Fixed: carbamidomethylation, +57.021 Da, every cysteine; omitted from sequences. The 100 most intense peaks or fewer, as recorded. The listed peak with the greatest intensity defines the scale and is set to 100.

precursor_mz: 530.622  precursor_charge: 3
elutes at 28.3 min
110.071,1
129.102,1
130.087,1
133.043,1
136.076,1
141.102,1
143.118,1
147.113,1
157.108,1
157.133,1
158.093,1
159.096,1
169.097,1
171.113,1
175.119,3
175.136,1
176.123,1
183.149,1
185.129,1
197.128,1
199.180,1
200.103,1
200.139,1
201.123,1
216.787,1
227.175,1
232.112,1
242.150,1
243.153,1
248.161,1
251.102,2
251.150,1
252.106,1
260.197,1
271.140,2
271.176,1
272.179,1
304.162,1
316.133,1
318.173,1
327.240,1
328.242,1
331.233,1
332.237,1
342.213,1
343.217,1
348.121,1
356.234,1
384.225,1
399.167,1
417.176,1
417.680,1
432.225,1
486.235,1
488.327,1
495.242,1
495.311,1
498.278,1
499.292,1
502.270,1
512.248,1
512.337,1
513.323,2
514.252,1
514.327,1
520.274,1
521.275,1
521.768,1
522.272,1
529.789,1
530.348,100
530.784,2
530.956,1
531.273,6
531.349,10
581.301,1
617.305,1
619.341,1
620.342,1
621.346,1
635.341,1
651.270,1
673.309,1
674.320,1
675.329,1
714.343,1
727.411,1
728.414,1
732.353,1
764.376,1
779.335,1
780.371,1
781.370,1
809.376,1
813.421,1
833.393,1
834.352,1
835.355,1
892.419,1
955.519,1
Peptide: RLGATIDVEHSHVR (prob. 99%)
Calculated mass: 1588.8434 Da
Matched intensity: 6%
Protein match: Ras-related GTP-binding protein A (Rraga, Q80X95)
Order taken from the database: R1-T5, I6-D7, S11-V13
Peak assignments:
- y1+, 175.119
- immonium H, 110.071
- b7+, 727.411
- y1+ isotope, 176.123
- y5+, 635.341
- y4+, 498.278
- y1-NH3+, 158.093
- b5+, 499.292
- y5++, 318.173
- y7++, 432.225
- b7+ isotope, 728.414
- y6+, 764.376
- b11-H2O++, 581.301
- b9+, 955.519
- y1-H2O+, 157.108

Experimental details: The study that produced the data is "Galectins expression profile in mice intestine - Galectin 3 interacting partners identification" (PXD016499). Sample source (organism): Mus musculus. Conditions of this sample: strain: C57BL/6; material: jejunum enterocytes. The proteins had been digested by trypsin. Fragmentation: HCD.